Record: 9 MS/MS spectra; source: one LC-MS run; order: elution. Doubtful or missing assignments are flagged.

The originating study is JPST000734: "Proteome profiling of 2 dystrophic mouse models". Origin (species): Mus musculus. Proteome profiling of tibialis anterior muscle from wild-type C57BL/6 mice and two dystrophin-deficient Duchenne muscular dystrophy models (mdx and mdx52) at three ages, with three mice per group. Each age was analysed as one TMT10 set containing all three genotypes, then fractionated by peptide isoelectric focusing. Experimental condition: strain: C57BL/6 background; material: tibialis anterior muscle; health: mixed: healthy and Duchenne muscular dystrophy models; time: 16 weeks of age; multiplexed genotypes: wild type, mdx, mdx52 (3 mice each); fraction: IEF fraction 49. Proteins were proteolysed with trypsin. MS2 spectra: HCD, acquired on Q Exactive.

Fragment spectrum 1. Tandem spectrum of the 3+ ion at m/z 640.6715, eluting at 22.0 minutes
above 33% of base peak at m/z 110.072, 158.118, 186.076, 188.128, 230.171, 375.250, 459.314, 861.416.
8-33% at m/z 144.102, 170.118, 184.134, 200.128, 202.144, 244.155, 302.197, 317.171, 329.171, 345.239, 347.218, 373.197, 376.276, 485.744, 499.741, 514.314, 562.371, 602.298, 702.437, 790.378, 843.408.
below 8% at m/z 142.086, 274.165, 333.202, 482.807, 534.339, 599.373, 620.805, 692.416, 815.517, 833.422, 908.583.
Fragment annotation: y1 +K(tmt) 376.276 | b3 +(tmt)-EQD 602.298 | b5 +TS 790.378 | b6 +A 861.416 | b7^2+ +H 499.741 | b9^2+ +LE 620.805 | y2-CH4SO 459.314 | b6-H2O 843.408 | a6 833.422 | imm. H 110.072 | whole tag 230.171
Top hit: (tmt)-EQDTSAHLERM(ox)K(tmt) with an M+1 precursor (90%)
Monoisotopic mass: 1917.9984 Da; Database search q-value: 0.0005

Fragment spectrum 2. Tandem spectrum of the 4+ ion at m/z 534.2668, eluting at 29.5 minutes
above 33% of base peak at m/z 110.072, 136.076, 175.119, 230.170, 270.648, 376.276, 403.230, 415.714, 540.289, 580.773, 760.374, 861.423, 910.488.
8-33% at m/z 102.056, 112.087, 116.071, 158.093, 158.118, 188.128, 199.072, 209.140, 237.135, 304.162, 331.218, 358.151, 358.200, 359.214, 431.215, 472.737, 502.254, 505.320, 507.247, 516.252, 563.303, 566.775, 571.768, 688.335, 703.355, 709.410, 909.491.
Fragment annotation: y1 +R 175.119 | y2 +E 304.162 | y3 +V 403.230 | y4 +H 540.289 | y4^2+ 270.648 | y5 +Y 703.355 | y6 +G 760.374 | y7 +T 861.423 | y7^2+ 431.215 | b4^2+ 358.200 | b5^2+ +D 415.714 | b7^2+ +GG 472.737 | b8^2+ +S 516.252 | b9^2+ +E 580.773 | y1-NH3 158.093 | b8-H2O^2+ 507.247 | b9-H2O^2+ 571.768 | int HV-CO 209.140 | int HV 237.135 | int GYH 358.151 | imm. E 102.056 | imm. H 110.072 | imm. R-NH3 112.087 | imm. Y 136.076 | whole tag 230.170
Top hit: (tmt)-RP(ox)TDDGGSEITGYHVER (70%)

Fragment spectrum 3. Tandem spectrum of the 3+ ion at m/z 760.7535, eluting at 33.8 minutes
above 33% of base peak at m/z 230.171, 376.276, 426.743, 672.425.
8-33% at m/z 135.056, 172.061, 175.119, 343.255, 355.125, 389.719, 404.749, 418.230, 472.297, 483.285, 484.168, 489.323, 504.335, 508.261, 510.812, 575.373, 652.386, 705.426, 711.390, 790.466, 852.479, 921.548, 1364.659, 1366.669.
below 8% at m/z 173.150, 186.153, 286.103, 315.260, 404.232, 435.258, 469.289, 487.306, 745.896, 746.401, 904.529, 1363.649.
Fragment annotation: y1 +R 175.119 | y5 921.548 | y6^2+ +V 510.812 | b1 +(tmt)-L 343.255 | y5-NH3 904.529 | b4-H2O 711.390 | a1 315.260 | whole tag 230.171
Top hit: (tmt)-LQEEEDREVEK(tmt)LM(ox)R with an M+2 precursor (25%) / (tmt)-YDEPLGK(tmt)NDGSVNGK(tmt) (15%) / (tmt)-LQ(deam)EEEDREVEK(tmt)LM(ox)R with an M+1 precursor (15%)

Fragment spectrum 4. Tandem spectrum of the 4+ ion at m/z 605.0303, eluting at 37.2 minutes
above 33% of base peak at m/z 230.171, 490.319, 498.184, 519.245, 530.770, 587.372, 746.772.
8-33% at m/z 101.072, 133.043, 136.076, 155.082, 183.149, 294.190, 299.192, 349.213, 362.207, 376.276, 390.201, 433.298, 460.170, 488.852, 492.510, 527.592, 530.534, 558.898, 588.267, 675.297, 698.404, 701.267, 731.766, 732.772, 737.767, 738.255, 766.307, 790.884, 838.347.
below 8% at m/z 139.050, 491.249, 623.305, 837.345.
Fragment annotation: y1 +K(tmt) 376.276 | y2 +G 433.298 | y3 +G 490.319 | y4 +P 587.372 | y4^2+ 294.190 | y13^2+ 790.884 | b1 +(tmt)-C(cam) 390.201 | b2 +E 519.245 | b4 +SC(cam) 766.307 | b5 +A 837.345 | y5-NH3 698.404 | y10-H2O^2+ 623.305 | b3-H2O 588.267 | a1 362.207 | a2 491.249 | int PG 155.082 | imm. Q 101.072 | imm. C(cam) 133.043 | imm. Y 136.076 | whole tag 230.171
Top hit: (tmt)-C(cam)ESC(cam)APGYEGNPIQPGGK(tmt) and a calcium ion in place of two protons (+37.947 Da), position not fixed by the fragments (40%)

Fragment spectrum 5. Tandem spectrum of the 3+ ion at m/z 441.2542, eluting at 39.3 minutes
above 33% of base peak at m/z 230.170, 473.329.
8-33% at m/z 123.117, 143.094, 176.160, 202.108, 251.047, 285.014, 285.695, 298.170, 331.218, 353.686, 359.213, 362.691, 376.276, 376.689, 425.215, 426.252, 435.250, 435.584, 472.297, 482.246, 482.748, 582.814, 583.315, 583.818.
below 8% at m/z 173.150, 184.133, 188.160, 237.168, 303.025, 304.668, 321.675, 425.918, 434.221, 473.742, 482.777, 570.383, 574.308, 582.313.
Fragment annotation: y1 +K(tmt) 376.276 | y2 +P 473.329 | y2^2+ 237.168 | y3 +P 570.383 | y3^2+ 285.695 | b1 +(tmt)-E 359.213 | b2 +I 472.297 | a1 331.218 | parent-H2O^3+ 435.250 | whole tag 230.170 | parent-H2O^3+ isotope 435.584
Top hit: (tmt)-EIIEPPK(tmt) with a calcium ion in place of two protons (+37.947 Da); the site is not settled (90%)

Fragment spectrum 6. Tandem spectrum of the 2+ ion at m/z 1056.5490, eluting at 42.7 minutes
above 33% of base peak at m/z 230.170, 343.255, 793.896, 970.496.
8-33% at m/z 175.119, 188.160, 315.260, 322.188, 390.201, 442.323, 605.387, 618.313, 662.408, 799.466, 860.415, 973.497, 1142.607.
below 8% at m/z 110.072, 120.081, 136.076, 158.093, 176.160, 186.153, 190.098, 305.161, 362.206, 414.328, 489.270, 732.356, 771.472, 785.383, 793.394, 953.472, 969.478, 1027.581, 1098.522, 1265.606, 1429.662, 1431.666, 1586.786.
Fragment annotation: y1 +R 175.119 | y8 970.496 | b1 +(tmt)-I 343.255 | b2 +V 442.323 | b3 +Y 605.387 | b4 +G 662.408 | b5 +H 799.466 | b7 +LD 1027.581 | b8 +D 1142.607 | y1-NH3 158.093 | y6-NH3 785.383 | y8-NH3 953.472 | a1 315.260 | a2 414.328 | a5 771.472 | imm. H 110.072 | imm. Y 136.076 | whole tag 230.170
Top hit: (tmt)-IVYGHLDDPANQE(me)IER (45%) / (tmt)-IVYGHLDDPANQEIE(me)R (45%)
Positional isomers that this scan does not fully resolve.
Protein match: Aconitate hydratase, mitochondrial (Aco2, Q99KI0)

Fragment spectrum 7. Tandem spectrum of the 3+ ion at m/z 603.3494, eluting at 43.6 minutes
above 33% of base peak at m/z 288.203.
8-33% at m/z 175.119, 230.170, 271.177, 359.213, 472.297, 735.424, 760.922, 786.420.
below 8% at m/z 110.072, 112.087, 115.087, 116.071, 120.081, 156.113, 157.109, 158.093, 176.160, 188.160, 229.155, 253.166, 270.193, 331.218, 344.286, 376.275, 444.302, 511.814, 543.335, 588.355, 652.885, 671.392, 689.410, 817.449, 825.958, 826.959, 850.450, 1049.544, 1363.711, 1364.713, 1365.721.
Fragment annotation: none
Top hit: no peptide assigned

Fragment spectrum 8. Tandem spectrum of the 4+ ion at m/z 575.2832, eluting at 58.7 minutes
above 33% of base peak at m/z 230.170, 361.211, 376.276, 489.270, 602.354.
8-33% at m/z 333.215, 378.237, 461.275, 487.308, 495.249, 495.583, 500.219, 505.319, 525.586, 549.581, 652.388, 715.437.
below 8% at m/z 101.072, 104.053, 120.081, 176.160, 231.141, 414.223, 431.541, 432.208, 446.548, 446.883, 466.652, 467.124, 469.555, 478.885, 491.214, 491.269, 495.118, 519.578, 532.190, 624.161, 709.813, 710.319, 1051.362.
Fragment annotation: y1 +K(tmt) 376.276 | y2 +E 505.319 | y3 +F 652.388 | b1 +(tmt)-M 361.211 | b2 +Q 489.270 | b3 +L 602.354 | b4 +I 715.437 | y2-H2O 487.308 | y6-NH3^2+ 500.219 | a1 333.215 | a2 461.275 | imm. Q 101.072 | imm. M 104.053 | imm. F 120.081 | whole tag 230.170
Top hit: (tmt)-MQLIMLC(cam)YNPDFEK(tmt) + a calcium ion in place of two protons (+37.947 Da) (site open) (90%)
Protein match: Glutathione S-transferase Mu 1 (Gstm1, P10649)

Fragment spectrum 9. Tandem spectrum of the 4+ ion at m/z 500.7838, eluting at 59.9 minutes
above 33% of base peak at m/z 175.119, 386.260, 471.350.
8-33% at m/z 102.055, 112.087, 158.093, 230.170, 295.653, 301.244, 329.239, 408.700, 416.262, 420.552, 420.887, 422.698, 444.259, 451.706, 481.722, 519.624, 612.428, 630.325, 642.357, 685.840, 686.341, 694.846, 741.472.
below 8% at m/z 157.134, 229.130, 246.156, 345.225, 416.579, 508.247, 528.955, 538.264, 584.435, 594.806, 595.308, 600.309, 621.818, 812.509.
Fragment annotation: y1 +R 175.119 | y2 +A 246.156 | y3 +V 345.225 | y4 +A 416.262 | y9^2+ 481.722 | y10^2+ +L 538.264 | y11^2+ +L 594.806 | y12^2+ +A 630.325 | y13^2+ +E 694.846 | b1 +(tmt)-V 329.239 | b2 +G 386.260 | b4 +LL 612.428 | b5 +E 741.472 | b6 +A 812.509 | y1-NH3 158.093 | y2-NH3 229.130 | y12-NH3^2+ 621.818 | y13-H2O^2+ 685.840 | a1 301.244 | a3 471.350 | a4 584.435 | imm. E 102.055 | imm. R-NH3 112.087 | whole tag 230.170 | y11^2+ isotope 595.308 | y13-H2O^2+ isotope 686.341
Top hit: (tmt)-VGLLEALLPGQPEAVAR plus a calcium ion in place of two protons (+37.947 Da), site not determined (90%)